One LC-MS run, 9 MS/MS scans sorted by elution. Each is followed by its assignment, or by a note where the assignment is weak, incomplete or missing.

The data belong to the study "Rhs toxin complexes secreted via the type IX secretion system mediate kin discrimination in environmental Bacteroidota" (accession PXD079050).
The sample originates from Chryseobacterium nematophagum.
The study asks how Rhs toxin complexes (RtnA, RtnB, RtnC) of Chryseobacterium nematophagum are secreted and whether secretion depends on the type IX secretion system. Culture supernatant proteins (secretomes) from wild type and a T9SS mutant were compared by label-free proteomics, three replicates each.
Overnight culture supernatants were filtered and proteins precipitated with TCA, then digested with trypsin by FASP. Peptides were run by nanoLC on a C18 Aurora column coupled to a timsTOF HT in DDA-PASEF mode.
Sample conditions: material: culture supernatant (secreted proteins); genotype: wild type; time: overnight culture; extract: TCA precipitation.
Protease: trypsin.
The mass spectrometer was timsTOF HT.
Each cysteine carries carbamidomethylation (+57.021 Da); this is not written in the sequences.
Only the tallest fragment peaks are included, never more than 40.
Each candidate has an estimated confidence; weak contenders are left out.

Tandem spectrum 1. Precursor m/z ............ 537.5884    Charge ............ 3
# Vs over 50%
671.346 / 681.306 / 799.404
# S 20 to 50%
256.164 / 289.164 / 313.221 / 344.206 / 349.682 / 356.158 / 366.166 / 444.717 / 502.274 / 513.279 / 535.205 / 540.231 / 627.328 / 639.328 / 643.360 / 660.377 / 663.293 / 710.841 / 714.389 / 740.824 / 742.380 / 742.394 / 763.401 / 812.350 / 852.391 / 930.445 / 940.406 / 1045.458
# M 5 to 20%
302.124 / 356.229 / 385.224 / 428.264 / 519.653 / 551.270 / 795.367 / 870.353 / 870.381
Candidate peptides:
  LRN(+0.98)QTGAGMMDCKK | 0.70
  LRNQ(+0.98)TGAGMMDCKK | 0.20
  something unlisted | 0.10
Localization is not certain.
Protein match: Elongation factor Ts (tsf, A0A3M7L7Q4)
Residues: 12-25
Fragment annotation under the best match: 681.306 is y5 | 799.404 is b8 | 671.346 is b6 | 940.406 is y8 | 663.293 is y5-H2O | 742.380 is b7 | 714.389 is a7 | 812.350 is y6 | 513.279 is b4 | 740.824 is y13-NH3(2+) | 930.445 is b9 | 385.224 is b3

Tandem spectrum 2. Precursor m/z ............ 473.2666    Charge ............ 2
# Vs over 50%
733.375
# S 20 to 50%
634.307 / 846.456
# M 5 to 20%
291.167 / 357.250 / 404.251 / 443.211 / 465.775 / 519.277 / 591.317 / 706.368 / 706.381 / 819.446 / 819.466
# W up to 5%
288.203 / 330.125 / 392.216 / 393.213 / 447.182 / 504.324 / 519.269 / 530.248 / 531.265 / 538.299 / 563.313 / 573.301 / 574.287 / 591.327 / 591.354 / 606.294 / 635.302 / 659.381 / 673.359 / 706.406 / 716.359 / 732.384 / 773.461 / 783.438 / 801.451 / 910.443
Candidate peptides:
  VLVN(+0.98)DISGK | 0.99
Mods: deamidation on N4
Elemental formula: C41H72N10O15
Intensity explained: 58%
Fragment annotation: 733.375 is y7 | 846.456 is y8 | 634.307 is y6 | 404.251 is y4 | 519.277 is y5 | 291.167 is y3 | 443.211 is int LVN(+0.98)D

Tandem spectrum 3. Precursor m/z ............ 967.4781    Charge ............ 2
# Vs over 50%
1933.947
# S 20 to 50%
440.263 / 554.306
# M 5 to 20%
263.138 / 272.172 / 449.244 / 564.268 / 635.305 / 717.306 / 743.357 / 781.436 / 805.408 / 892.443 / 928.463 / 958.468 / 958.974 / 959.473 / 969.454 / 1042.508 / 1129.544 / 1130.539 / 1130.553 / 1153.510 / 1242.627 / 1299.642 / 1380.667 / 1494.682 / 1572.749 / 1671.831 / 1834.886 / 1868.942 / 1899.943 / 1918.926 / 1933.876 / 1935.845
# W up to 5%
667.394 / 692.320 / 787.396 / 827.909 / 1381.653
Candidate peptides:
  VYVSN(+0.98)AGLSNM(+15.99)NINPAPR | 0.98
Mods: deamidation on N5 and oxidation on M11
Elemental formula: C82H132N24O28S
Intensity explained: 89%
Protein match: Uncharacterized protein (D1632_06705, A0A3M7L999)
Residues: 163-180
Fragment annotation: 1933.947 is prec | 554.306 is y5 | 440.263 is y4 | 1299.642 is y12 | 1572.749 is y15 | 1671.831 is y16 | 635.305 is b6 | 1494.682 is b14 | 805.408 is b8 | 1130.539 is y10 13C | 959.473 is prec-NH3(2+) 13C | 1130.553 is y10 13C | 1042.508 is y9 | 272.172 is y2 | 1242.627 is y11 | 781.436 is y7 | 1129.544 is y10 | 928.463 is y8 | 743.357 is y14(2+) | 449.244 is b4 | 958.974 is prec-NH3(2+) | 564.268 is b5 | 892.443 is b9 | 1834.886 is y17 | 958.468 is prec-H2O(2+) | 263.138 is b2 | 1153.510 is b11 | 1380.667 is b13 | 667.394 is y6 | 692.320 is b7 | 787.396 is b8-H2O | 827.909 is y16-NH3(2+)

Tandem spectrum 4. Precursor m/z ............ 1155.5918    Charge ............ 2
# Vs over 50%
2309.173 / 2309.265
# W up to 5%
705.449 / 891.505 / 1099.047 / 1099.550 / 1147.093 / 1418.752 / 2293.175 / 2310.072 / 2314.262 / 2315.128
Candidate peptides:
  IEQ(+0.98)ALNFAYKNPTANISASQ(+0.98)K | 0.10
  IEQALN(+0.98)FAYKNPTANISASQK picked at isotope +1 | 0.05
  IEQALNFAYKNPTAN(+0.98)ISASQ(+0.98)K | 0.05
  IEQALN(+0.98)FAYKNPTANISASQ(+0.98)K | 0.05
  something unlisted | 0.75
Fragment annotation under the best match: 1099.550 is y20(2+) 13C | 1147.093 is prec-NH3(2+) | 1099.047 is y20(2+)

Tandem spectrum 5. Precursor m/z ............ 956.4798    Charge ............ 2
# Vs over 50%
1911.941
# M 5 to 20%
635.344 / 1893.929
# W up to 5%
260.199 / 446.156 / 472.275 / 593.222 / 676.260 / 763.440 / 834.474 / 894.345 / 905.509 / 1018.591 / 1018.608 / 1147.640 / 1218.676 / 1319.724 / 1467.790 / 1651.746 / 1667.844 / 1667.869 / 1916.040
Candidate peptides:
  EN(+0.98)SNFTAELAAKYPDIK | 0.85
  ENSN(+0.98)FTAELAAKYPDIK | 0.10
Localization is not certain.
Mods: deamidation on N2
Elemental formula: C85H130N20O30
Intensity explained: 86%
Fragment annotation under the best match: 1911.941 is prec | 635.344 is y5 | 472.275 is y4 | 1147.640 is y10 | 834.474 is y7 | 1018.591 is y9 | 763.440 is y6 | 1667.869 is y15 | 905.509 is y8 | 1218.676 is y11 | 894.345 is b8 | 260.199 is y2 | 1319.724 is y12 | 446.156 is b4 | 593.222 is b5 | 676.260 is b6-H2O

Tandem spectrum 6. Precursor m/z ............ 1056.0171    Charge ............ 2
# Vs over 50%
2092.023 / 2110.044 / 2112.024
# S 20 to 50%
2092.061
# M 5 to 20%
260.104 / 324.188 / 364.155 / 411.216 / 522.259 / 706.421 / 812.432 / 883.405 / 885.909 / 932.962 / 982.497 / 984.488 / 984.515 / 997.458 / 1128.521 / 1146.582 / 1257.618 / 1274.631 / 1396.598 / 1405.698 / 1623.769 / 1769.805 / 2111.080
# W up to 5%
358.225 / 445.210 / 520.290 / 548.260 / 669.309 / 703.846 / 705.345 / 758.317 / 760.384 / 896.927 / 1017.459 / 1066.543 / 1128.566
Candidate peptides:
  QLVFSEMGAYATHN(+0.98)VSNIK picked at isotope +1 | 0.25
  Q(+0.98)LVFSEMGAYATHN(+0.98)VSNIK | 0.20
  something unlisted | 0.55
The 1 Da shift has two readings: isotope or deamidation.
Fragment annotation under the best match: 1769.805 is y16 | 812.432 is y7 | 324.188 is b3-NH3 | 984.515 is y9 | 1257.618 is y12-H2O | 982.497 is y18-H2O(2+) | 703.846 is y13(2+)

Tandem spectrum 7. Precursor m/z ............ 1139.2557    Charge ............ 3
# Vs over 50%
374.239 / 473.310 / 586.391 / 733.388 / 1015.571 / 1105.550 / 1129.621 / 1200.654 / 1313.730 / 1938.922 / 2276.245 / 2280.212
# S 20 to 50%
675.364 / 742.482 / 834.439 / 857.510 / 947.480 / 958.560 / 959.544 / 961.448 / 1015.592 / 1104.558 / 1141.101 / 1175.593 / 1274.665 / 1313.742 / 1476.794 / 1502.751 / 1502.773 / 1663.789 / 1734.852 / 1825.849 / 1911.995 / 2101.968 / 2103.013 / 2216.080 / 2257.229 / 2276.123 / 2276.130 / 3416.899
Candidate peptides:
  VFSQTGLTNGVAVNNCYLYLANGTDGVIVLNK picked at isotope +1 | 0.85
  something unlisted | 0.15
Mods: only the fixed ones
Elemental formula: C151H240N40O48S
Intensity explained: 57%
Fragment annotation: 1129.621 is y11 | 1200.654 is y12 | 374.239 is y3 | 1015.571 is y10 | 1938.922 is b18 | 586.391 is y5 | 473.310 is y4 | 733.388 is b7 | 1274.665 is b13 | 2101.968 is b19 | 1313.742 is y13 | 1476.794 is y14 | 1175.593 is b12 | 1825.849 is b17 | 1104.558 is b11 | 742.482 is y7 | 958.560 is y9 | 1502.751 is b15 | 834.439 is b8 | 857.510 is y8

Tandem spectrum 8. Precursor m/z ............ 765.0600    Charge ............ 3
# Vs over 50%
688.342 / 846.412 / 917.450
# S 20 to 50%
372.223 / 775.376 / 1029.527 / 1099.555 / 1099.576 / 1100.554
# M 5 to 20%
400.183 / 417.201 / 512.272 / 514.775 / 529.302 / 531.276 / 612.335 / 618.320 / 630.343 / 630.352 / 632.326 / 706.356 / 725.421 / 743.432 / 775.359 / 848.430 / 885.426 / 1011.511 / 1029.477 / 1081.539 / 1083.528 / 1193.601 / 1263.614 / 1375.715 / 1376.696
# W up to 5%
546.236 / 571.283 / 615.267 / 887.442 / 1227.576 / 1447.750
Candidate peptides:
  ITSQVTLN(+0.98)GNAYIAASGCVPQK | 0.75
  ITSQVTLNGN(+0.98)AYIAASGCVPQK | 0.20
Localization is not certain.
Fragment annotation under the best match: 917.450 is y9 | 846.412 is y8 | 688.342 is y6 | 372.223 is y3 | 1100.554 is b11 | 775.376 is y7 | 1029.527 is b10 | 529.302 is b5 | 743.432 is b7 | 630.343 is b6 | 612.335 is b6-H2O | 1081.539 is y21-H2O(2+) | 1193.601 is y11 | 1011.511 is b10-H2O | 1263.614 is b12 | 725.421 is b7-H2O | 400.183 is int LN(+0.98)GN | 1376.696 is b13 | 512.272 is b5-NH3 | 1083.528 is b11-NH3 | 1447.750 is b14

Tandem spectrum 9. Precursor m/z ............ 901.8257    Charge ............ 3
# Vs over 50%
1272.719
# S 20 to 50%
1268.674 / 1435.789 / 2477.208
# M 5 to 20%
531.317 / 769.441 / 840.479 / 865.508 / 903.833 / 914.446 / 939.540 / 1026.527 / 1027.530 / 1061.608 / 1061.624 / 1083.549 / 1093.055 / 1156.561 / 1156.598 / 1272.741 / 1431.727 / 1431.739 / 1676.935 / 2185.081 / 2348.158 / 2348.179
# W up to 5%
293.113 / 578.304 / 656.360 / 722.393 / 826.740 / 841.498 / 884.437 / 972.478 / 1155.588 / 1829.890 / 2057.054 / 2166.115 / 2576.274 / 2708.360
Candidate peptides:
  LASPSTQ(+0.98)LDIQIYPNPVTEILYVK | 0.80
  something unlisted | 0.20
Fragment annotation: 1272.719 is y11 | 1268.674 is b12 | 1435.789 is y12 | 1061.624 is y9 | 1431.739 is b13 | 1027.530 is b10 | 531.317 is y9(2+) | 865.508 is y7 | 1676.935 is y14 | 914.446 is b9 | 1156.598 is b11 13C | 1155.588 is b11